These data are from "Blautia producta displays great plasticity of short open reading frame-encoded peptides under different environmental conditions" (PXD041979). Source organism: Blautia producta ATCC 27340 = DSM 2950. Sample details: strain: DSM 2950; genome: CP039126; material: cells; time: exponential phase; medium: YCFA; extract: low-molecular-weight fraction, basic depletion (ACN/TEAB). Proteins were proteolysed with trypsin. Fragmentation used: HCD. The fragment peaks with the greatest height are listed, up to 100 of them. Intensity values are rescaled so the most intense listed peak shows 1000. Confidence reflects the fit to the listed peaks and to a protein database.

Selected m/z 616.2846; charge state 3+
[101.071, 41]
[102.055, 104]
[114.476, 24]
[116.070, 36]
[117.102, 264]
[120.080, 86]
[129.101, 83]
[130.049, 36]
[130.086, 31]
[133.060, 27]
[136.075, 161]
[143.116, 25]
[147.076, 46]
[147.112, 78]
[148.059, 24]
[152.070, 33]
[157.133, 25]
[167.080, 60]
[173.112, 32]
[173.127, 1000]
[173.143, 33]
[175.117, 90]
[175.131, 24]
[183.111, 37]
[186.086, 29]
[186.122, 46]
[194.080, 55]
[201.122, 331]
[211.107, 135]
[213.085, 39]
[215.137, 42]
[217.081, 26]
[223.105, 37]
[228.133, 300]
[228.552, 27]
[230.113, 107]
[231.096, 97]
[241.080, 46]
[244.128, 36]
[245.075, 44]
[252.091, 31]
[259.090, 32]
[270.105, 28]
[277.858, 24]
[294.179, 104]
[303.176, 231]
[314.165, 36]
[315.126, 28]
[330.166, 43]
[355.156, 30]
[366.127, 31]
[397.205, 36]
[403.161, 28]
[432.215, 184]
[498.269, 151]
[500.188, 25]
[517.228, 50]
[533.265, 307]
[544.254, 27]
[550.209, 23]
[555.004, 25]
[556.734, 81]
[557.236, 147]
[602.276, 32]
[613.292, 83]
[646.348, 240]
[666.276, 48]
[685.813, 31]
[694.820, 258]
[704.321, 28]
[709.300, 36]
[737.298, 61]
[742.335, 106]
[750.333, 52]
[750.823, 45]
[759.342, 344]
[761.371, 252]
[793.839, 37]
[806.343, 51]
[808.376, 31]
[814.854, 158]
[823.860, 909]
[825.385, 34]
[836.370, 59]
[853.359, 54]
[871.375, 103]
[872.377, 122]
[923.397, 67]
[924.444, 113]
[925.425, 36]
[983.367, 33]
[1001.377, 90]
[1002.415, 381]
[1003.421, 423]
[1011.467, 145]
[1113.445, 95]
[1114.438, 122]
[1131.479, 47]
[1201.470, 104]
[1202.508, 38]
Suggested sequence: unassigned
Observed mass: 1845.832 Da